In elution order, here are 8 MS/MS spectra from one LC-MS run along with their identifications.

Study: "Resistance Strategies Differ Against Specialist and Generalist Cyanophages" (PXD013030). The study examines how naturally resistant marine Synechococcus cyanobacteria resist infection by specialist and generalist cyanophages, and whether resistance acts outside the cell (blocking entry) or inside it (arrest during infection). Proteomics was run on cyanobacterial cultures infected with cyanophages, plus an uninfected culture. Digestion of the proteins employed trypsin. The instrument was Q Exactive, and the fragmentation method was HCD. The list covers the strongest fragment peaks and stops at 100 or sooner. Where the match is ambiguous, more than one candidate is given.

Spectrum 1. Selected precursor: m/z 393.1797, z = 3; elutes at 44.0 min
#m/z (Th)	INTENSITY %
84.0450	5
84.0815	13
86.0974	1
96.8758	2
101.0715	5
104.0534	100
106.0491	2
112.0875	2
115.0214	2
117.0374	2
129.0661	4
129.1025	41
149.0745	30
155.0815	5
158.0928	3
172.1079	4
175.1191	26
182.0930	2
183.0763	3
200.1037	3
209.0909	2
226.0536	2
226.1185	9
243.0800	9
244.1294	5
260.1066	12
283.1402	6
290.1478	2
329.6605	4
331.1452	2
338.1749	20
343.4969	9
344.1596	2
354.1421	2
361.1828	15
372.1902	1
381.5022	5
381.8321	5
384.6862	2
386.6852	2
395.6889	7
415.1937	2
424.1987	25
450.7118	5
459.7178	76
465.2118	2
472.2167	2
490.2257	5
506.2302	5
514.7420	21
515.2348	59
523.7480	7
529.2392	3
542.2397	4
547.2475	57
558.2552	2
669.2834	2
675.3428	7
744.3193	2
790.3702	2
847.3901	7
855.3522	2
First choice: MQAGDKGEADR
Probability correct: 99%
Monoisotopic mass: 1176.5193 Da; Bond coverage: 10 of 10
Peak labels:
| m/z | ion |
|---|---|
| 175.1191 | y1 |
| 290.1478 | y2 |
| 361.1828 | y3 |
| 490.2257 | y4 |
| 547.2475 | y5 |
| 675.3428 | y6 |
| 338.1749 | y6(2+) |
| 790.3702 | y7 |
| 395.6889 | y7(2+) |
| 847.3901 | y8 |
| 424.1987 | y8(2+) |
| 459.7178 | y9(2+) |
| 523.7480 | y10(2+) |
| 260.1066 | b2 |
| 331.1452 | b3 |
| 158.0928 | y1-NH3 |
| 344.1596 | y3-NH3 |
| 472.2167 | y4-H2O |
| 529.2392 | y5-H2O |
| 329.6605 | y6-NH3(2+) |
| 386.6852 | y7-H2O(2+) |
| 415.1937 | y8-H2O(2+) |
| 450.7118 | y9-H2O(2+) |
| 514.7420 | y10-H2O(2+) |
| 515.2348 | y10-NH3(2+) |
| 243.0800 | b2-NH3 |
| 129.0661 | int(AG) |
| 172.1079 | int(QA-CO) |
| 200.1037 | int(QA) |
| 244.1294 | int(DK) |
| 372.1902 | int(AGDK) |
| 84.0450 | immonium E-H2O |
| 84.0815 | immonium K-NH3 |
| 101.0715 | immonium Q |
| 104.0534 | immonium M |
| 112.0875 | immonium R-NH3 |

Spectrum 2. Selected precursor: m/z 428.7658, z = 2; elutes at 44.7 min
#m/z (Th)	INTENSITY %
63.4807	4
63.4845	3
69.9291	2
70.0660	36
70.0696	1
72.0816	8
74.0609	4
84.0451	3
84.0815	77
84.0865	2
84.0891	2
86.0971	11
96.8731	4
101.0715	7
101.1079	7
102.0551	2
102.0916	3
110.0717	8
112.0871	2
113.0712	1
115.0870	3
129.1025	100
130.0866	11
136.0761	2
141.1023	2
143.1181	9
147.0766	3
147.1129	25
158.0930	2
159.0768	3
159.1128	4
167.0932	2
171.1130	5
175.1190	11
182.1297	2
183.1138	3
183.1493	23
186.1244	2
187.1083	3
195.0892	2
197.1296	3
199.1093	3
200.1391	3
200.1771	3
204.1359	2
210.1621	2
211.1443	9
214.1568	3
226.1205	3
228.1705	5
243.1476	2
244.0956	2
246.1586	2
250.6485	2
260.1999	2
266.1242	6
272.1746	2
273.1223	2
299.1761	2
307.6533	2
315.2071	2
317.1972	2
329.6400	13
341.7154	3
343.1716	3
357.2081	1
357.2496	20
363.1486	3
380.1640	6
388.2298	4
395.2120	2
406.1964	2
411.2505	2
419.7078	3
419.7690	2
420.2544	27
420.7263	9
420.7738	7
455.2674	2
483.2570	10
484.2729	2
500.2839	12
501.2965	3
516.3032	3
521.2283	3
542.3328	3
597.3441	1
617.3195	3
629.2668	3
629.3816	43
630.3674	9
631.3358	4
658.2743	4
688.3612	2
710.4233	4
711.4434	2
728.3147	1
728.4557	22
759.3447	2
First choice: KVSGQPIK
Probability correct: 98%
Monoisotopic mass: 855.5178 Da; Bond coverage: 5 of 7
Peak labels:
| m/z | ion |
|---|---|
| 147.1129 | y1 |
| 260.1999 | y2 |
| 357.2496 | y3 |
| 542.3328 | y5 |
| 228.1705 | b2 |
| 315.2071 | b3 |
| 500.2839 | b5 |
| 250.6485 | b5(2+) |
| 597.3441 | b6 |
| 299.1761 | b6(2+) |
| 710.4233 | b7 |
| 129.1025 | y1-H2O |
| 130.0866 | y1-NH3 |
| 210.1621 | b2-H2O |
| 211.1443 | b2-NH3 |
| 483.2570 | b5-NH3 |
| 101.1079 | a1 |
| 200.1771 | a2 |
| 419.7690 | prec-H2O(2+) |
| 420.2544 | prec-NH3(2+) |
| 273.1223 | int(SGQ) |
| 70.0660 | immonium P |
| 72.0816 | immonium V |
| 84.0451 | immonium Q-NH3 |
| 84.0815 | immonium K-NH3 |
| 86.0971 | immonium L/I |
| 101.0715 | immonium Q |

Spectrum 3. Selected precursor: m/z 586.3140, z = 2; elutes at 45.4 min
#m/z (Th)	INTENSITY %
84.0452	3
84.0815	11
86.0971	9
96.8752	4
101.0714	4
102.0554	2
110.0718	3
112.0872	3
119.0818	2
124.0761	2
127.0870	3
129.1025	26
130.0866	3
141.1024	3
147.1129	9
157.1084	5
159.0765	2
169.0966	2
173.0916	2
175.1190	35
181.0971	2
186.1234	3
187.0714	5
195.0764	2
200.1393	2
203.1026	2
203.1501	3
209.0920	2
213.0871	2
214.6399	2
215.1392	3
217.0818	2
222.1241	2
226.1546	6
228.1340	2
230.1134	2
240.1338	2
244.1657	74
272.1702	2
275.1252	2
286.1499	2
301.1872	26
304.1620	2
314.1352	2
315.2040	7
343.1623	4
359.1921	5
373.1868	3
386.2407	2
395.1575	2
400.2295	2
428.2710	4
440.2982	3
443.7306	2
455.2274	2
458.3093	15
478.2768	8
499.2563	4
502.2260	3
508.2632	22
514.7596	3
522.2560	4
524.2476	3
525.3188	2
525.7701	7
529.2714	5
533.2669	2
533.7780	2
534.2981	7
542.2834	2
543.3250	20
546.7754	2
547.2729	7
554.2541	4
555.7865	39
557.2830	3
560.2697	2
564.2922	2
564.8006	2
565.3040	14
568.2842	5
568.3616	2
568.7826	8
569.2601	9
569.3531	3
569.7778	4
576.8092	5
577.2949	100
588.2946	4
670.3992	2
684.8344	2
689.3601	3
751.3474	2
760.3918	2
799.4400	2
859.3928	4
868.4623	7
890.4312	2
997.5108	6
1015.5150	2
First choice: SEREPLRER
Probability correct: 90%
Monoisotopic mass: 1170.6105 Da; Bond coverage: 5 of 8
Peak labels:
| m/z | ion |
|---|---|
| 175.1190 | y1 |
| 304.1620 | y2 |
| 670.3992 | y5 |
| 799.4400 | y6 |
| 400.2295 | y6(2+) |
| 478.2768 | y7(2+) |
| 217.0818 | b2 |
| 373.1868 | b3 |
| 502.2260 | b4 |
| 868.4623 | b7 |
| 997.5108 | b8 |
| 499.2563 | b8(2+) |
| 157.1084 | y1-H2O |
| 286.1499 | y2-H2O |
| 84.0452 | immonium E-H2O |
| 86.0971 | immonium L/I |
| 102.0554 | immonium E |
| 112.0872 | immonium R-NH3 |

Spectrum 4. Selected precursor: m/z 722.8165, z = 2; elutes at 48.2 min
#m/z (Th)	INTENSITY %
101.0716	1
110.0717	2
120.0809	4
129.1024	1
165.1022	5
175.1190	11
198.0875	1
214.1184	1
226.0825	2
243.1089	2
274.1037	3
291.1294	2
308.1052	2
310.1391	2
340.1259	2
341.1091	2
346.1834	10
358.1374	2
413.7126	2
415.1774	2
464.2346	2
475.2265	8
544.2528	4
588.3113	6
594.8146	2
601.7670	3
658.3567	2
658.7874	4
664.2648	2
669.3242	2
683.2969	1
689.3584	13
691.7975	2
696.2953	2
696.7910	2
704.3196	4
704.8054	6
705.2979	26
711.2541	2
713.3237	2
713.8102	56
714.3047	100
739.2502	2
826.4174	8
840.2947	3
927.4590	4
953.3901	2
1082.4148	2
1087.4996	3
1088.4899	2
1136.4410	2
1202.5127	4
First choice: QNDC[Carbamidomethyl]THTIEGNR
Probability correct: 99%
Monoisotopic mass: 1443.6161 Da; Bond coverage: 10 of 11
Peak labels:
| m/z | ion |
|---|---|
| 175.1190 | y1 |
| 346.1834 | y3 |
| 475.2265 | y4 |
| 588.3113 | y5 |
| 689.3584 | y6 |
| 826.4174 | y7 |
| 413.7126 | y7(2+) |
| 927.4590 | y8 |
| 464.2346 | y8(2+) |
| 1087.4996 | y9 |
| 544.2528 | y9(2+) |
| 1202.5127 | y10 |
| 601.7670 | y10(2+) |
| 658.7874 | y11(2+) |
| 243.1089 | b2 |
| 358.1374 | b3 |
| 226.0825 | b2-NH3 |
| 340.1259 | b3-H2O |
| 341.1091 | b3-NH3 |
| 739.2502 | b6-NH3 |
| 840.2947 | b7-NH3 |
| 1082.4148 | b9-NH3 |
| 101.0716 | a1 |
| 713.8102 | prec-H2O(2+) |
| 714.3047 | prec-NH3(2+) |
| 110.0717 | immonium H |

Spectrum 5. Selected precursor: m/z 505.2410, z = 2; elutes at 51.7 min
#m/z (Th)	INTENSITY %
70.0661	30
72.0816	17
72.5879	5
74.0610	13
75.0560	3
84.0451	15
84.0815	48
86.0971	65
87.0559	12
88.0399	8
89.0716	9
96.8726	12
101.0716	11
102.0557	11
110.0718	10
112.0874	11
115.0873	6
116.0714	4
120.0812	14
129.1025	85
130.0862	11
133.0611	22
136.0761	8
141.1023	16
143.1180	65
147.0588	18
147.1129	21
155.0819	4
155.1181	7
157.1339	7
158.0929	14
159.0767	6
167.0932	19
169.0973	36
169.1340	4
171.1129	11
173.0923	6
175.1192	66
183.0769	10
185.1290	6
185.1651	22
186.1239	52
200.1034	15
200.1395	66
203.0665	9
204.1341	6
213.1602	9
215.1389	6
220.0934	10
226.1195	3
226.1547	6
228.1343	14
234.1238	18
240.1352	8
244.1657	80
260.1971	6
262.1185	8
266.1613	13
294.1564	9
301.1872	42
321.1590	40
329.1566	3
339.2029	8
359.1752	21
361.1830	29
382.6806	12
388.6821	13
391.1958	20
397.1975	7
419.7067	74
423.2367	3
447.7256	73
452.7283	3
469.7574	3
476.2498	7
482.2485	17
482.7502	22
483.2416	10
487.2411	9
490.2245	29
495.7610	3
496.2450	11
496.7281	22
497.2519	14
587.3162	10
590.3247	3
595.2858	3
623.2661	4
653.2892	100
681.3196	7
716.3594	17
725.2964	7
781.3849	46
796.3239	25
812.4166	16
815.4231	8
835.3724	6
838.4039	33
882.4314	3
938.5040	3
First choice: DGREETFR
Probability correct: 90%
Monoisotopic mass: 1008.4625 Da; Bond coverage: 4 of 7
Peak labels:
| m/z | ion |
|---|---|
| 175.1192 | y1 |
| 423.2367 | y3 |
| 681.3196 | y5 |
| 447.7256 | y7(2+) |
| 329.1566 | b3 |
| 158.0929 | y1-NH3 |
| 88.0399 | a1 |
| 496.7281 | prec-NH3(2+) |
| 74.0610 | immonium T |
| 84.0451 | immonium E-H2O |
| 102.0557 | immonium E |
| 112.0874 | immonium R-NH3 |
| 120.0812 | immonium F |

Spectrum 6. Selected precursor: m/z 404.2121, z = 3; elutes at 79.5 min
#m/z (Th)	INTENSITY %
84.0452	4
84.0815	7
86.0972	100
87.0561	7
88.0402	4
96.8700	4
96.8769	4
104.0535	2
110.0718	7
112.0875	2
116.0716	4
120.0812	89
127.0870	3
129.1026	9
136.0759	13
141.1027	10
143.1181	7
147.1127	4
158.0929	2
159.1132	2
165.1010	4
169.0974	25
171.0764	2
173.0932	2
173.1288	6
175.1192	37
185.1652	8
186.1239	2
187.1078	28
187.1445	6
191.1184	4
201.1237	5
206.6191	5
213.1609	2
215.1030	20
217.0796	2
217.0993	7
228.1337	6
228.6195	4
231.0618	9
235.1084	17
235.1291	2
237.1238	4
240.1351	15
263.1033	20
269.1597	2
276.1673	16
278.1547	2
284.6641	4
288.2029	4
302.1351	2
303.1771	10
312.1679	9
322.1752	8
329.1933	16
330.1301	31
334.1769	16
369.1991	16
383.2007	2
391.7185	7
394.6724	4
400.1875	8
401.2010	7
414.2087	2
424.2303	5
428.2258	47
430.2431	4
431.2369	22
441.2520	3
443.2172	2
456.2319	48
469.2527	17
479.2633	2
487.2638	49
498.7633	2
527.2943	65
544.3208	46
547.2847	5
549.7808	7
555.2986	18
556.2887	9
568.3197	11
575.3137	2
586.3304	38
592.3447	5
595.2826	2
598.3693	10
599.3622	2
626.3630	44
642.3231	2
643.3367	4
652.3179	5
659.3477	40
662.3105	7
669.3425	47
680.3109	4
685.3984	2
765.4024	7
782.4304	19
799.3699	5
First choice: VDDVINVSGHR
Probability correct: 99%
Monoisotopic mass: 1209.6102 Da; Bond coverage: 8 of 10
Peak labels:
| m/z | ion |
|---|---|
| 175.1192 | y1 |
| 369.1991 | y3 |
| 456.2319 | y4 |
| 228.6195 | y4(2+) |
| 555.2986 | y5 |
| 278.1547 | y5(2+) |
| 669.3425 | y6 |
| 782.4304 | y7 |
| 391.7185 | y7(2+) |
| 441.2520 | y8(2+) |
| 498.7633 | y9(2+) |
| 215.1030 | b2 |
| 330.1301 | b3 |
| 158.0929 | y1-NH3 |
| 652.3179 | y6-NH3 |
| 765.4024 | y7-NH3 |
| 383.2007 | y7-NH3(2+) |
| 187.1078 | a2 |
| 302.1351 | a3 |
| 443.2172 | int(DDVI) |
| 86.0972 | immonium L/I |
| 87.0561 | immonium N |
| 88.0402 | immonium D |
| 110.0718 | immonium H |
| 112.0875 | immonium R-NH3 |
Looks chimeric with: RGVDVVVGTPGR (3+, m/z 404.57): y3 329.1933, b4 428.2258, y4 430.2431, y5 487.2638, b5 527.2943, y6 586.3304, b6 626.3630, y7 685.3984

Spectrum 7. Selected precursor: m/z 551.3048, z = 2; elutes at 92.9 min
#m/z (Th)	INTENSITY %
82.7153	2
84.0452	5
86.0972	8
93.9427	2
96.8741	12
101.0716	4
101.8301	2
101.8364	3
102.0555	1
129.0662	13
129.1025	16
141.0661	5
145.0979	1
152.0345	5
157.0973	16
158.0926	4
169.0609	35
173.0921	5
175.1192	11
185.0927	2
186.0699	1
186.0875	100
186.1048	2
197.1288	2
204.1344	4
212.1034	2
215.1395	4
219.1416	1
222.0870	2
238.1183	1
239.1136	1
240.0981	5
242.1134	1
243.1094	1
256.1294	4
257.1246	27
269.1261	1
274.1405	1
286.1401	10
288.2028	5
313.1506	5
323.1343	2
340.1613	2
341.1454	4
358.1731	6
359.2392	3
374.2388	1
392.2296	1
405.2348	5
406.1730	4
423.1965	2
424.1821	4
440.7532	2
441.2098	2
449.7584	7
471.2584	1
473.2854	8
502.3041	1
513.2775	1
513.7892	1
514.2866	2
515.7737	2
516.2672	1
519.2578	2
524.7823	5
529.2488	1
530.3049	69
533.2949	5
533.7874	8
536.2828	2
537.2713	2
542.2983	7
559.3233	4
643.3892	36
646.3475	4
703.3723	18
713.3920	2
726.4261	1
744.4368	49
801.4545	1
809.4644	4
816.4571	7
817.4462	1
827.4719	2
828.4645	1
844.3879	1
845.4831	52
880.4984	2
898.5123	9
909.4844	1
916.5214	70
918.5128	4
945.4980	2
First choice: GQATTLGNALR
Probability correct: 99%
Monoisotopic mass: 1100.5938 Da; Bond coverage: 9 of 10
Peak labels:
| m/z | ion |
|---|---|
| 175.1192 | y1 |
| 288.2028 | y2 |
| 359.2392 | y3 |
| 473.2854 | y4 |
| 530.3049 | y5 |
| 643.3892 | y6 |
| 744.4368 | y7 |
| 845.4831 | y8 |
| 916.5214 | y9 |
| 186.0875 | b2 |
| 257.1246 | b3 |
| 358.1731 | b4 |
| 513.2775 | y5-NH3 |
| 726.4261 | y7-H2O |
| 827.4719 | y8-H2O |
| 828.4645 | y8-NH3 |
| 898.5123 | y9-H2O |
| 449.7584 | y9-H2O(2+) |
| 513.7892 | y10-H2O(2+) |
| 169.0609 | b2-NH3 |
| 239.1136 | b3-H2O |
| 240.0981 | b3-NH3 |
| 340.1613 | b4-H2O |
| 341.1454 | b4-NH3 |
| 441.2098 | b5-H2O |
| 909.4844 | b10-H2O |
| 158.0926 | a2 |
| 542.2983 | prec-H2O(2+) |
| 145.0979 | int(AT-CO) |
| 173.0921 | int(AT) |
| 197.1288 | int(TL-H2O) |
| 215.1395 | int(TL) |
| 243.1094 | int(GNA) |
| 256.1294 | int(ATT-H2O) |
| 274.1405 | int(ATT) |
| 84.0452 | immonium Q-NH3 |
| 86.0972 | immonium L/I |
| 101.0716 | immonium Q |
| 514.2866 | y10-H2O(2+) iso1 |
Looks chimeric with: GVELGSGGAGLGK (2+, m/z 551.30): b2 157.0973, y2 204.1344, b3 286.1401, y4 374.2388, y7 559.3233, y8 646.3475, y9 703.3723, y10 816.4571, y11 945.4980

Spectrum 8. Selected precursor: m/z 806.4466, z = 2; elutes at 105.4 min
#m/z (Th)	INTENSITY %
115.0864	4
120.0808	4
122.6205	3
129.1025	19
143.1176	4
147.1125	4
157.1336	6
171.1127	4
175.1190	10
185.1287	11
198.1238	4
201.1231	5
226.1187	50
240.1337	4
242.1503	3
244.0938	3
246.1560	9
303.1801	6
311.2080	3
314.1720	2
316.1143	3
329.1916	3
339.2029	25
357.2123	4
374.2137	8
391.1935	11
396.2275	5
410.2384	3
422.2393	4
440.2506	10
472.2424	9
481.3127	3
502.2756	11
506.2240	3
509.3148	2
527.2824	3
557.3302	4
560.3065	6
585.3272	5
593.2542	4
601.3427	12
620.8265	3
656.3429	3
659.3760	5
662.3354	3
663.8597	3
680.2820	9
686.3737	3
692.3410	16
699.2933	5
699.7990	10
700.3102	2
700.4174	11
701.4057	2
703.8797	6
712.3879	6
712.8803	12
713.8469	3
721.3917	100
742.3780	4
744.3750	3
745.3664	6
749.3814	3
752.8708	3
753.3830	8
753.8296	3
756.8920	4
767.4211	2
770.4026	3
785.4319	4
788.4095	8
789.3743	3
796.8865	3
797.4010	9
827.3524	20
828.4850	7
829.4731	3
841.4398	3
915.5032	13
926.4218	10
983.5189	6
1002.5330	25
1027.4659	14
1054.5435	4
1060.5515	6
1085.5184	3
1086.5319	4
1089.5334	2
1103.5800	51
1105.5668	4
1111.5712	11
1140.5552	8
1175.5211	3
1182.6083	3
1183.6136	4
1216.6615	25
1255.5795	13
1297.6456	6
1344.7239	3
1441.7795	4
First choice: VAPQITSSQVVQAGAR
Probability correct: 99%
Monoisotopic mass: 1610.8740 Da; Bond coverage: 13 of 15
Peak labels:
| m/z | ion |
|---|---|
| 175.1190 | y1 |
| 246.1560 | y2 |
| 303.1801 | y3 |
| 374.2137 | y4 |
| 502.2756 | y5 |
| 601.3427 | y6 |
| 700.4174 | y7 |
| 915.5032 | y9 |
| 1002.5330 | y10 |
| 1103.5800 | y11 |
| 1216.6615 | y12 |
| 1344.7239 | y13 |
| 1441.7795 | y14 |
| 721.3917 | y14(2+) |
| 171.1127 | b2 |
| 396.2275 | b4 |
| 509.3148 | b5 |
| 663.8597 | y13-H2O(2+) |
| 712.3879 | y14-H2O(2+) |
| 712.8803 | y14-NH3(2+) |
| 143.1176 | a2 |
| 481.3127 | a5 |
| 198.1238 | int(PQ-CO) |
| 226.1187 | int(PQ) |
| 242.1503 | int(QI) |
| 339.2029 | int(PQI) |
| 410.2384 | int(APQI) |
| 440.2506 | int(PQIT) |
| 527.2824 | int(PQITS) |